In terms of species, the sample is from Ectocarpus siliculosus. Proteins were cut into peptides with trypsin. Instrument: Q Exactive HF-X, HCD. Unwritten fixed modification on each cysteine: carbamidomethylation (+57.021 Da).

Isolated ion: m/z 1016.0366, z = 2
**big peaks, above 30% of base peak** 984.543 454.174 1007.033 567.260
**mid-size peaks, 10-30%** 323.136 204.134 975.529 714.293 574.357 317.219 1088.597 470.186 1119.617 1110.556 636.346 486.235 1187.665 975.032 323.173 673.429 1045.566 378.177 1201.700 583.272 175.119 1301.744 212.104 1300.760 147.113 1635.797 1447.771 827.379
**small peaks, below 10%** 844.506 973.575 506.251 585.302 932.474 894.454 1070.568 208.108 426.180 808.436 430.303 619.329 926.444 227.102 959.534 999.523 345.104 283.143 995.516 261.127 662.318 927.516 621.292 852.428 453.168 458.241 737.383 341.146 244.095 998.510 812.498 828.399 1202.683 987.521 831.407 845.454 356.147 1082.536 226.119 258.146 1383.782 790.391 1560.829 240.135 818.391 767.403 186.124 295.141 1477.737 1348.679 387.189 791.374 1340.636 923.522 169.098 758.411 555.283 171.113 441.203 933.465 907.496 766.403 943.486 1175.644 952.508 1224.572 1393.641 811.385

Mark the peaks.
147.113 -> y1, 204.134 -> y2, 317.219 -> y3, 430.303 -> y4, 574.357 -> y6, 673.429 -> y7, 973.575 -> y10, 1088.597 -> y11, 1187.665 -> y12, 1300.760 -> y13, 226.119 -> b2, 283.143 -> b3, 943.486 -> b9, 186.124 -> y2-H2O, 1383.782 -> y14-CH4SO, 208.108 -> b2-H2O, 323.136 -> b4-NH3, 454.174 -> b5-NH3, 567.260 -> b6-NH3, 714.293 -> b7-NH3, 827.379 -> b8-NH3, 926.444 -> b9-NH3, 1340.636 -> b13-H2O, 1007.033 -> precursor-H2O^2+, 212.104 -> int(PGG), 240.135 -> int(GSI-H2O), 258.146 -> int(GSI)

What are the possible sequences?
QPGGMLM[+15.9949]LVDNSVVGSIIGK, very high

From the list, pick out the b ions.
b2, b3 and b9.